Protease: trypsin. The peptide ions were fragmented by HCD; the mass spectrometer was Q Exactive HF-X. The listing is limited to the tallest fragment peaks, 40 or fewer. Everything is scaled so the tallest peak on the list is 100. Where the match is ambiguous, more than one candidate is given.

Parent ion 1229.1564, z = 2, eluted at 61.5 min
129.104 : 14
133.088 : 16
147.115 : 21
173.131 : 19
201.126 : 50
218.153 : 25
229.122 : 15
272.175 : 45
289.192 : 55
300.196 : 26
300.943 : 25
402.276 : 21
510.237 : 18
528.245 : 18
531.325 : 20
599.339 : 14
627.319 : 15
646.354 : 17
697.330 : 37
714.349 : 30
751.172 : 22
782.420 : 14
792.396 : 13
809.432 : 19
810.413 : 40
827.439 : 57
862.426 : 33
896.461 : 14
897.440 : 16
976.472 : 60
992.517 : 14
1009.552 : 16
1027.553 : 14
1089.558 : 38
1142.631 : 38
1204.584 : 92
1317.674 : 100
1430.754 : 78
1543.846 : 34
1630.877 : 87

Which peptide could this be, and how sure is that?
SLVEGNNISLLLDINSEDEIAAK
Est. probability: 0.99

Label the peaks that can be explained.
129.104 = y1-H2O, 147.115 = y1, 173.131 = a2, 201.126 = b2, 218.153 = y2, 229.122 = int VE, 289.192 = y3, 300.196 = b3, 402.276 = y4, 531.325 = y5, 646.354 = y6, 697.330 = b7-NH3, 714.349 = b7, 809.432 = b8-H2O, 810.413 = b8-NH3, 827.439 = b8, 862.426 = y8, 896.461 = b9-H2O, 897.440 = b9-NH3, 976.472 = y9, 1009.552 = b10-H2O, 1027.553 = b10, 1089.558 = y10, 1204.584 = y11, 1317.674 = y12, 1430.754 = y13, 1543.846 = y14, 1630.877 = y15

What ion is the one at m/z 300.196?
What appears at m/z 300.196 is b3, namely the first 3 residues (SLV), charge 1+.

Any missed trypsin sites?
Missed cleavages: none.

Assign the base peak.
The m/z 1317.674 peak is y12, meaning the last 12 residues (LDINSEDEIAAK), charge 1+.

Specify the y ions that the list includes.
y1, y2, y3, y4, y5, y6, y8, y9, y10, y11, y12, y13, y14 and y15.